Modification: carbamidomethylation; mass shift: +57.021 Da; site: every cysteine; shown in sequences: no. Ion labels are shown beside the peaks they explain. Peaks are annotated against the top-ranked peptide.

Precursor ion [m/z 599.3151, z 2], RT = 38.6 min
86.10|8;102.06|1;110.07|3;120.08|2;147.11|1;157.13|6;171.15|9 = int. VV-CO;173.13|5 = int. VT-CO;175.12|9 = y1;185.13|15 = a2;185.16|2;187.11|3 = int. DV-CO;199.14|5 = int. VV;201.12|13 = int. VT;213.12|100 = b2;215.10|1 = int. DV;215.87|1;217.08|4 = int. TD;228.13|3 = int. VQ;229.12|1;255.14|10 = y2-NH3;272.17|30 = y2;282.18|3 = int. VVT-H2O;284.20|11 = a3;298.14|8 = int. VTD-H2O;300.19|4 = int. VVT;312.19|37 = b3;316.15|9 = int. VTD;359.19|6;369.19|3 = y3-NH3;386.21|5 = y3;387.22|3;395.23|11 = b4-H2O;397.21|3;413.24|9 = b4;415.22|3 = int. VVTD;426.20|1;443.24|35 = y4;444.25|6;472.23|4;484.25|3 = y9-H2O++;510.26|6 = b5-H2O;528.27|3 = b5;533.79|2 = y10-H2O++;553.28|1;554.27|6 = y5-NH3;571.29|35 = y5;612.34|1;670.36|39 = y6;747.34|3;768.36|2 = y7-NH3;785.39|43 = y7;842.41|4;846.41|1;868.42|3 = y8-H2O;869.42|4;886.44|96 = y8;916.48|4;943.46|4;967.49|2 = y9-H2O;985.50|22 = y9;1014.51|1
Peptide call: [Acetyl]-AVVTDVQGNPR
Assignment confidence: 0.99
Lower-ranked matches: none
Modified residues: acetylation on the N-terminus
Precursor error: +0.6 ppm
Explained intensity: 89%
Protein's organism: Frankia alni
Order not fixed by the main ion series: A1-V2

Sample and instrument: Species of origin: Frankia alni ACN14a. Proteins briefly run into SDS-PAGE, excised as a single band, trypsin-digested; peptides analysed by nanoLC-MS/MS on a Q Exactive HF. Enzymatic digestion was performed using trypsin.